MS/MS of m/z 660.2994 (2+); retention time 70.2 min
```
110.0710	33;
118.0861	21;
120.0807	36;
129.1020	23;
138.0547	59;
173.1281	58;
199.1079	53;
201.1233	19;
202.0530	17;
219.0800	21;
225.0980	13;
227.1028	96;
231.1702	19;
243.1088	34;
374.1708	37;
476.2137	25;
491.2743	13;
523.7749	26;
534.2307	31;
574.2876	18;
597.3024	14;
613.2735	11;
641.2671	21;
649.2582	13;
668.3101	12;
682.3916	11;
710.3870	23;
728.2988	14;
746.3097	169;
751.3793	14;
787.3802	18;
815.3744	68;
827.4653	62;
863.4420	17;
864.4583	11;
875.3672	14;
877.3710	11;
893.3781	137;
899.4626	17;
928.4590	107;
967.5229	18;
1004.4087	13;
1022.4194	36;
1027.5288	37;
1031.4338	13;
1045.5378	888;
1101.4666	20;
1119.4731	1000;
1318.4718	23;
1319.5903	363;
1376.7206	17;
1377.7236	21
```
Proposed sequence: SLPEFPDSGFHS
Match confidence: 99%
Modifications: none
Molecular formula: C60H82N14O20
Theoretical neutral mass: 1318.5830 Da
Explained intensity: 58%
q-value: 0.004
Protein match: Centrosomal protein of 97 kDa (CEP97, Q8IW35)
What each peak is:
  243.1088 y2
  534.2307 y5
  649.2582 y6
  746.3097 y7
  893.3781 y8
  1022.4194 y9
  1119.4731 y10
  201.1233 b2
  574.2876 b5
  225.0980 y2-H2O
  728.2988 y7-H2O
  875.3672 y8-H2O
  1004.4087 y9-H2O
  1101.4666 y10-H2O
  173.1281 a2
  1319.5903 precursor
  199.1079 internal PE-CO
  227.1028 internal PE
  374.1708 internal PEF
  641.2671 internal PDSGFH
  110.0710 immonium H
  120.0807 immonium F

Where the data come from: Source species: Homo sapiens. The peptides under study were measured in the absence of a protease digestion step. Mass spectrometer used: Orbitrap Fusion.